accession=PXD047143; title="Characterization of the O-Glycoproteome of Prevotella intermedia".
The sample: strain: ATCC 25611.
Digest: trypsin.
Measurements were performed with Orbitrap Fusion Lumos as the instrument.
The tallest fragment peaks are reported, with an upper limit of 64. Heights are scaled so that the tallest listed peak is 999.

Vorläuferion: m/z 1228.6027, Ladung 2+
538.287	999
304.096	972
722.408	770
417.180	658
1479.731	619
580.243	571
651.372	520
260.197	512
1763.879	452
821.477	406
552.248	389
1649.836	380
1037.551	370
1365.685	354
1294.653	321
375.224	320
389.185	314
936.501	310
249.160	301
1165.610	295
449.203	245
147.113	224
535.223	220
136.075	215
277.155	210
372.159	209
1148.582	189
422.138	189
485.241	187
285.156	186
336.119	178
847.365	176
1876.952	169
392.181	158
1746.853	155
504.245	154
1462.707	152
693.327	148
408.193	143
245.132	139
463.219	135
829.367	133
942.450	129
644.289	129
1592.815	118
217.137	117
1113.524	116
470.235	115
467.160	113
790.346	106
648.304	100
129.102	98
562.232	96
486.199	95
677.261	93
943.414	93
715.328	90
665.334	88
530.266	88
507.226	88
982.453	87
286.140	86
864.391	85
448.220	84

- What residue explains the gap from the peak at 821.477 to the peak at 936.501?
  Subtraction gives 115.024, which matches the residue mass of aspartate (D) (115.027).

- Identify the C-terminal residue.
  That is lysine (K).

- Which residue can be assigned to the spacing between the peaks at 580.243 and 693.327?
  A residue mass of 113.084, that of leucine or isoleucine (L/I), matches the observed gap of 113.084.

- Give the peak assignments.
  - y1 +K, 147.11
- y2 +L, 260.20
- y3 +D, 375.22
- y4 +Y, 538.29
- y5 +I, 651.37
- y6 +A, 722.41
- y7 +V, 821.48
- y8 +D, 936.50
- y9 +T, 1037.55
- y10 +Q, 1165.61
- y11 +E, 1294.65
- y12 +A, 1365.69
- y13 +N, 1479.73
- y14 +L, 1592.82
- y15 +G, 1649.84
- y16 +N, 1763.88
- y17 +I, 1876.95
- b3 +GDM, 304.10
- b4 +L, 417.18
- b5 +Y, 580.24
- b6 +I, 693.33
- b8 +NG, 864.39
- y1-H2O, 129.10
- y10-NH3, 1148.58
- y13-NH3, 1462.71
- y16-NH3, 1746.85
- b5-H2O, 562.23
- b7-NH3, 790.35
- b8-NH3, 847.37
- a4, 389.19
- a5, 552.25
- a6, 665.33
- internal-ML-CO, 217.14
- internal-ML, 245.13
- internal-LY-CO, 249.16
- internal-LY, 277.16
- internal-ING, 285.16
- internal-DVA, 286.14
- internal-IYD, 392.18
- internal-MLY, 408.19
- internal-YING, 448.22
- internal-AIYD, 463.22
- Imm-Y, 136.08

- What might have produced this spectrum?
  GDMLYINGLNAEQTDVAIYDLK (0.99)

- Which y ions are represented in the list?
  y1, y2, y3, y4, y5, y6, y7, y8, y9, y10, y11, y12, y13, y14, y15, y16 and y17.

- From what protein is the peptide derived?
  T9SS C-terminal target domain-containing protein (CUB97_04810, A0A2M8M8U2), residues 101 to 122; the same sequence is also encoded elsewhere (other genes: 6).

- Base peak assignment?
  The m/z 538.287 peak is y4, meaning the last 4 residues (YDLK), charge 1+.